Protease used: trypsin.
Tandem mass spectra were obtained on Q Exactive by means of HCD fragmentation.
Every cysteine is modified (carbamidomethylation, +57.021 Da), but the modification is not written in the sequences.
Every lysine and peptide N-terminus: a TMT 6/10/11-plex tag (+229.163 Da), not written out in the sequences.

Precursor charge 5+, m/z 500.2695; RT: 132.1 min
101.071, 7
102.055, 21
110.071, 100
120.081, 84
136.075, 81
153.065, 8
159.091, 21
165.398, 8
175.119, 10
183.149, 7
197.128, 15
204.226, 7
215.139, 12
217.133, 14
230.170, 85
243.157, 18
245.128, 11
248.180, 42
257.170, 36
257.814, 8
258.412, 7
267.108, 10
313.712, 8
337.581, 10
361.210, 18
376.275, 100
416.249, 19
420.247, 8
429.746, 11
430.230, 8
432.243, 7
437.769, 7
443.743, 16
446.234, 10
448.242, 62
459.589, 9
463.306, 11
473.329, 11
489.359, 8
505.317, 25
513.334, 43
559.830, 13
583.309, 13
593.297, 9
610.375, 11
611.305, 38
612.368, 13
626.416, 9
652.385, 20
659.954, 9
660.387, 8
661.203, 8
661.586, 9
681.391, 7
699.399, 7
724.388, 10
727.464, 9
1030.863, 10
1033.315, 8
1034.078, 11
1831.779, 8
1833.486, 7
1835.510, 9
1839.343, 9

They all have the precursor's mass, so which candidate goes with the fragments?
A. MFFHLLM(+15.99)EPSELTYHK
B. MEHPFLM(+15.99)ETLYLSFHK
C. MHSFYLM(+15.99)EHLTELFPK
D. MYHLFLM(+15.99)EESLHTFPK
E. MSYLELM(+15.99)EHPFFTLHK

Best fit: E

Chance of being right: 90%
Fragment matches: y1 = 376.28; imm(H) = 110.07; cleaved tag = 230.17; imm(F) = 120.08; imm(Y) = 136.08; b2 = 448.24; y2 = 513.33; b3 = 611.31; y2++ = 257.17; imm(E) = 102.06; y4+++ = 243.16; b1 = 361.21; internal-TL-H2O = 197.13; internal-PF-CO = 217.13; y7++ = 559.83; a3 = 583.31; internal-TL = 215.14; internal-PF = 245.13; internal-EH = 267.11; b4 = 724.39; b3-H2O = 593.30; y3 = 626.42; y4 = 727.46; b2-H2O = 430.23; a2 = 420.25; y3++ = 313.71; y5++ = 437.77